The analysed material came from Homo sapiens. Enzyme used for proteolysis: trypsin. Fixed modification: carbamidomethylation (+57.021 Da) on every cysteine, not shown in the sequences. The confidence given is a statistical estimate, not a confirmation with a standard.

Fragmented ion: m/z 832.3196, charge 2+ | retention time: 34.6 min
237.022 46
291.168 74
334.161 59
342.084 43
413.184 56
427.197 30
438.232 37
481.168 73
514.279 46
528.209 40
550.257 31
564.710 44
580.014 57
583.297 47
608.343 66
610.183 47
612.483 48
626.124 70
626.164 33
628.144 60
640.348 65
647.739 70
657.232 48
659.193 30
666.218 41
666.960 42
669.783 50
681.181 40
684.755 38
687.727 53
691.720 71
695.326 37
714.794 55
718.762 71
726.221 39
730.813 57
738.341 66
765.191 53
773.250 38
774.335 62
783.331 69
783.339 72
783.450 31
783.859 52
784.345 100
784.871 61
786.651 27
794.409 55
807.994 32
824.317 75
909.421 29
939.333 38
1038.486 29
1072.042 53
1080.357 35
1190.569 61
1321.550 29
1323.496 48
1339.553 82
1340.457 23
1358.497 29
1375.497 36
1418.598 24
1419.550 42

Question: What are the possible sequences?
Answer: {"DIDS[Phospho]DEDEGGLFGSK": "99%"}

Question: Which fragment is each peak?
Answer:
291.168 → y3
438.232 → y4
608.343 → y6
794.409 → y8
909.421 → y9
1038.486 → y10
626.164 → b5
657.232 → b6-H3PO4
1419.550 → b14-H3PO4
783.331 → p-H3PO4 2+